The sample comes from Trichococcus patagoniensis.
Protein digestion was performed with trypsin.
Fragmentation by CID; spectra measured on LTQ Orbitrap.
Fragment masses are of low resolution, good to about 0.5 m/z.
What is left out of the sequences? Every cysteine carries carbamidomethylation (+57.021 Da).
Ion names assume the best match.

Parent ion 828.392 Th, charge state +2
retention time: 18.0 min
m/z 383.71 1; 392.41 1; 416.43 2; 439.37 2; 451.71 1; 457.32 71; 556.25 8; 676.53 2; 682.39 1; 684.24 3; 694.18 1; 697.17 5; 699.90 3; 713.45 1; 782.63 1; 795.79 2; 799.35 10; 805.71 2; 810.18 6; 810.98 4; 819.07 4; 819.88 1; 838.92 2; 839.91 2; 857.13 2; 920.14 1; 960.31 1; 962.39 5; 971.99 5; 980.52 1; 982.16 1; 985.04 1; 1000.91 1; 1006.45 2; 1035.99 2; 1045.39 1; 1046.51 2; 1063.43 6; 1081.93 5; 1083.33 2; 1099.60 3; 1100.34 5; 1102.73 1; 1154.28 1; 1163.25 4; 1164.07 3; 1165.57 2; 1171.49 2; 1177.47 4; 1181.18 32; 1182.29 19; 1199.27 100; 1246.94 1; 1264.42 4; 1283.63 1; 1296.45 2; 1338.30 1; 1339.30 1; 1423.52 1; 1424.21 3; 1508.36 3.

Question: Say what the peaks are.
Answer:
457.32	y4
556.25	y5
684.24	y6
799.35	y7
962.39	y8
1063.43	y9
1177.47	y10
1264.42	y11
697.17	y12++
857.13	b7
1100.34	b9
1199.27	b10
1083.33	b9-NH3

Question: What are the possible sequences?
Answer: VYESNTYDQVPQGR, 99%